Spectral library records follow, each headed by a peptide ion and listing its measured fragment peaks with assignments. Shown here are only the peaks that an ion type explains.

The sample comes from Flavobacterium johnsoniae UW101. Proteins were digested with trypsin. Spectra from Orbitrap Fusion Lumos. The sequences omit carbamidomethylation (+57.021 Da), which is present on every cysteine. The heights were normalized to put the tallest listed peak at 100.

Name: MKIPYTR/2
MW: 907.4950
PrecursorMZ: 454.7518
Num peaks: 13
104.052 7 imm(M)
136.074 21 imm(Y)
175.118 16 y1
233.128 5 int(PY-CO)
260.141 22 b2
261.122 5 int(PY)
268.644 5 y4^2
355.213 5 b3-H2O
373.224 21 b3
519.255 12 y4-NH3
536.279 100 y4
649.363 48 y5
777.456 7 y6
Estimated confidence: very likely

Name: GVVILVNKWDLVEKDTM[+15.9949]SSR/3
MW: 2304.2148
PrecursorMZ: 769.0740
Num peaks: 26
157.096 31 b2
175.117 19 y1
256.164 100 b3
326.242 17 int(VIL)
369.247 24 b4
533.265 27 y5-CH4SO
544.247 11 int(NKWD)
597.263 23 y5
648.291 31 y6-CH4SO
712.286 15 y6
776.383 32 y7-CH4SO
805.887 11 y13^2
840.383 19 y7
880.448 24 y15-CH4SO^2
905.429 50 y8-CH4SO
912.446 20 y15^2
936.987 14 y16-CH4SO^2
968.981 14 y16^2
969.422 27 y8
1004.495 37 y9-CH4SO
1068.497 27 y9
1117.576 38 y10-CH4SO
1181.586 17 y10
1232.601 50 y11-CH4SO
1418.682 47 y12-CH4SO
1482.685 18 y12
Estimated confidence: near certain

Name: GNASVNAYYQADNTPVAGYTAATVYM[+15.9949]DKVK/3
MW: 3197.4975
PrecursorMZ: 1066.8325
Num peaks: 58
172.071 81 b2
226.117 17 int(TAA-H2O)
243.108 49 b3
244.128 20 int(TAA)
268.164 40 int(PVA)
283.139 16 int(SVN-H2O)
285.154 15 int(VNA)
292.128 52 int(AGY)
301.149 17 int(SVN)
312.129 48 b4-H2O
313.113 33 b4-NH3
315.128 15 int(QAD)
325.186 24 int(PVAG)
330.140 20 b4
349.149 64 int(NAY)
372.186 23 int(NASV)
374.275 32 y3
391.163 19 int(M[+15.9949]DK)
402.160 24 int(ADNT)
411.197 44 b5-H2O
426.131 14 int(YM[+15.9949]D)
455.191 25 int(YYQ)
478.190 15 int(YQAD)
488.249 19 int(PVAGY)
489.300 26 y4
490.227 24 int(M[+15.9949]DKV)
512.210 33 int(NAYY)
526.224 41 b6-NH3
554.223 17 int(YM[+15.9949]DK)
572.336 23 y5-CH4SO
589.294 28 int(PVAGYT)
596.274 16 b7-H2O
597.261 36 b7-NH3
614.288 18 b7
636.336 24 y5
735.399 64 y6-CH4SO
760.328 31 b8-NH3
777.348 16 b8
799.397 87 y6
834.465 30 y7-CH4SO
898.461 37 y7
935.516 45 y8-CH4SO
999.512 62 y8
1006.551 58 y9-CH4SO
1070.547 58 y9
1077.585 41 y10-CH4SO
1141.585 50 y10
1178.633 54 y11-CH4SO
1242.630 63 y11
1341.694 26 y12-CH4SO
1398.715 81 y13-CH4SO
1405.692 15 y12
1406.685 16 y12 13C
1462.715 56 y13
1469.755 41 y14-CH4SO
1533.749 49 y14
1665.874 100 y16-CH4SO
1729.867 62 y16
Estimated confidence: near certain

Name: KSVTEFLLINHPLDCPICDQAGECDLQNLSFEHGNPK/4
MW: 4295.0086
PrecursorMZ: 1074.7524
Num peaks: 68
183.148 25 int(PL-CO)
187.070 11 int(GE)
201.122 9 int(VT)
211.143 9 int(PL)
216.133 7 b2
226.154 12 y2-H2O
231.096 10 int(TE)
244.092 10 int(DQ)
244.165 53 y2
252.109 9 int(NH)
276.064 58 int(DC)
297.191 11 b3-H2O
309.129 15 int(HGN)
315.201 13 b3
326.170 13 int(PLD)
347.101 8 int(GEC)
358.208 14 y3
371.173 14 int(CPI)
378.164 13 int(TEF)
389.148 12 int(LDC)
404.121 23 int(CDQ)
415.229 47 y4
438.171 9 int(EHGN)
462.127 12 int(GECD)
475.158 10 int(CDQA)
486.199 41 int(PLDC)
491.248 9 int(TEFL)
517.206 7 int(ICDQ)
527.281 8 b5-H2O
535.260 8 y5-NH3
545.291 13 b5
552.287 63 y5
641.860 7 b11^2
663.319 8 y6-H2O
674.347 8 b6-H2O
681.328 32 y6
692.357 21 b6
696.334 14 int(PLDCPI)
804.442 19 b14^2
805.442 33 b7
828.396 45 y7
884.455 40 b15^2
884.955 50 b15^2 13C
890.531 7 a8
898.403 8 y8-NH3
915.427 100 y8
918.525 35 b8
932.984 11 b16^2
989.521 38 b17^2
990.023 52 b17^2 13C
1028.510 43 y9
1031.609 27 b9
1069.535 8 b18^2
1125.525 17 y10-NH3
1127.050 22 b19^2
1142.552 78 y10
1145.647 26 b10
1191.079 8 b20^2
1226.598 10 b21^2
1252.601 8 y11-H2O
1253.586 34 y11-NH3
1254.719 12 a11
1270.612 31 y11
1282.710 33 b11
1383.695 19 y12
1498.716 12 y13
1658.740 17 y14
1844.814 10 y16
Estimated confidence: near certain

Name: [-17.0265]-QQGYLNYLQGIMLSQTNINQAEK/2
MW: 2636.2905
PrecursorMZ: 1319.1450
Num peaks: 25
240.097 10 b2
297.118 34 b3
344.154 7 int(QTN)
347.191 14 y3
391.196 28 int(YLN)
432.186 74 a4
458.222 8 y4-NH3
460.181 82 b4
475.249 14 y4
545.269 12 a5
572.268 9 y5-NH3
573.264 39 b5
589.292 53 y5
687.306 14 b6
702.372 12 y6
816.415 12 y7
850.368 100 b7
917.464 13 y8
1028.499 10 y9-NH3
1131.506 11 b10-NH3
1132.550 23 y10
1148.535 28 b10
1245.631 15 y11
1376.676 19 y12
1546.778 12 y14
Estimated confidence: near certain

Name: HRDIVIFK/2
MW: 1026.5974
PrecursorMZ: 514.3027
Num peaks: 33
101.107 2 imm(K)
110.071 8 imm(H)
112.086 1 imm(R-NH3)
120.080 43 imm(F)
129.101 46 y1-H2O
130.085 26 y1-NH3
147.112 46 y1
201.122 2 int(DI-CO)
229.117 3 int(DI)
261.641 7 b4^2
276.169 11 y2-H2O
277.139 5 b2-NH3
277.154 3 y2-NH3
294.180 60 y2
311.176 22 b5^2
367.717 19 b6^2
407.263 7 y3
409.192 12 b3
441.252 3 b7^2
494.282 5 a4
505.250 4 b4-NH3
505.790 7 precursor-NH3^2
506.332 2 y4
522.275 14 b4
593.348 15 a5
604.316 6 b5-NH3
619.415 2 y5
621.343 84 b5
706.431 51 a6
717.401 5 b6-NH3
734.426 100 b6
853.498 26 a7
881.492 30 b7
Estimated confidence: near certain